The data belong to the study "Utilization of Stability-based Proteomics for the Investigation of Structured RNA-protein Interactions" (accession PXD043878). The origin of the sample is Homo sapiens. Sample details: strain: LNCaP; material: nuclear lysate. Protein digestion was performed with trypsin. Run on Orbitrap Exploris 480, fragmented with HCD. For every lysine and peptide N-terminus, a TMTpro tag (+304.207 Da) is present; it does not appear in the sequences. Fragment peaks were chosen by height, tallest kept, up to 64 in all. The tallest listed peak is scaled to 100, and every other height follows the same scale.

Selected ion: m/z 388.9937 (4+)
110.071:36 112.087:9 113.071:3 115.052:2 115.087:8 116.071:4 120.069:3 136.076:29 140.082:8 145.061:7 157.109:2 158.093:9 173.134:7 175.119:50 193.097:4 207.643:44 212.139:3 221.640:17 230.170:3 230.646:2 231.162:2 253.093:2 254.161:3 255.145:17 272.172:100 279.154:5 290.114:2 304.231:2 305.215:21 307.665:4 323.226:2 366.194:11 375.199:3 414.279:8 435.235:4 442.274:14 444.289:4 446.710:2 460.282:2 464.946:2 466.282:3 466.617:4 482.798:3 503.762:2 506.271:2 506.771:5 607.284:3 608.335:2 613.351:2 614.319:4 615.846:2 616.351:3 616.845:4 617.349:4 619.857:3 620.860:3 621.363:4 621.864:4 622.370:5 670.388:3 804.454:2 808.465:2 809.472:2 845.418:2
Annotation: 175.119 [y1], 272.172 [y2], 435.235 [y3], 482.798 [y5 2+], 231.162 [b1 2+], 460.282 [b6 3+], 157.109 [y1-H2O], 158.093 [y1-NH3], 254.161 [y2-H2O], 255.145 [y2-NH3], 112.087 [imm R-NH3], 136.076 [imm Y], 305.215 [tag ion]
Candidate: RQPKYPR
How sure: confident, 99%
Alternative assignments: n/a
Calculated monoisotopic mass: 1551.9495 Da
Error: -2.4 ppm
Cleavages seen: 5 of 6
Taxon: Homo sapiens